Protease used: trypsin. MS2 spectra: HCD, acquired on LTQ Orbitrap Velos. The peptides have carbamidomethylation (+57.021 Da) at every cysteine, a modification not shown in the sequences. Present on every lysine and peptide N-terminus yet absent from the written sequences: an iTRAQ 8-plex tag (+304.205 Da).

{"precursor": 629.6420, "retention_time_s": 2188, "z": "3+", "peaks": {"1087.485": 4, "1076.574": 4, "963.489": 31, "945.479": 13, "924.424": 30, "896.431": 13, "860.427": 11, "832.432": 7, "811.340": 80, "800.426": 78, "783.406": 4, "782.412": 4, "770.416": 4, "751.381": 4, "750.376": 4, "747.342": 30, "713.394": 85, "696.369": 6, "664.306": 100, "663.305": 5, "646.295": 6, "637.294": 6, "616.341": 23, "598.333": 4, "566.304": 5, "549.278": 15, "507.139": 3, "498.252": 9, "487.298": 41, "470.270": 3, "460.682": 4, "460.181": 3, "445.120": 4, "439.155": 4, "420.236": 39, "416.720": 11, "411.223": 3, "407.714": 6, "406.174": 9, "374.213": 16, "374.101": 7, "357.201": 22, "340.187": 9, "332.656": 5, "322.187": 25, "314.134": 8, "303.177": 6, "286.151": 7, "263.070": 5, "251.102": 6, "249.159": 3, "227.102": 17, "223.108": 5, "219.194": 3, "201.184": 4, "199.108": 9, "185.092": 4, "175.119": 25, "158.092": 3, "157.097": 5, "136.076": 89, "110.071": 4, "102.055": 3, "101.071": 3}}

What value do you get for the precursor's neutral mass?
The expression (m/z − 1.00728) × 3 evaluates to 1885.904 Da.

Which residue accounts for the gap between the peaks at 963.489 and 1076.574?
Observed difference: 113.085. Matching residue: leucine or isoleucine (L/I). Residue mass: 113.084.

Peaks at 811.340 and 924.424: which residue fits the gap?
Here the gap is 113.084, a match for leucine or isoleucine (L/I) with its residue mass of 113.084.

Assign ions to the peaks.
175.119 (y1 +R) | 303.177 (y2 +Q) | 374.213 (y3 +A) | 487.298 (y4 +L) | 616.341 (y5 +E) | 713.394 (y6 +P) | 357.201 (y6++) | 800.426 (y7 +S) | 963.489 (y8 +Y) | 1076.574 (y9 +L) | 420.236 (b1 +D) | 549.278 (b2 +E) | 664.306 (b3 +D) | 811.340 (b4 +M[Oxidation]) | 924.424 (b5 +L) | 1087.485 (b6 +Y) | 158.092 (y1-NH3) | 286.151 (y2-NH3) | 470.270 (y4-NH3) | 598.333 (y5-H2O) | 696.369 (y6-NH3) | 782.412 (y7-H2O) | 783.406 (y7-NH3) | 945.479 (y8-H2O) | 646.295 (b3-H2O) | 747.342 (b4-CH4SO) | 860.427 (b5-CH4SO) | 896.431 (a5) | 157.097 (int(SP-CO)) | 185.092 (int(SP)) | 199.108 (int(PE-CO)) | 223.108 (int(YS-CO)) | 227.102 (int(PE)) | 251.102 (int(YS)) | 263.070 (int(DM[Oxidation])) | 314.134 (int(SPE)) | 340.187 (int(PEL)) | 411.223 (int(PELA)) | 101.071 (immonium Q) | 102.055 (immonium E) | 136.076 (immonium Y)

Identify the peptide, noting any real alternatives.
DEDM[Oxidation]LYSPELAQR
ID confidence: 99%
Competing matches: none found

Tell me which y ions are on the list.
y1, y2, y3, y4, y5, y6, y7, y8 and y9.

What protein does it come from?
WW domain-binding protein 11 (Wbp11, Q5PQQ2, Rattus norvegicus), residues 231 to 243 (shared; other genes: 1).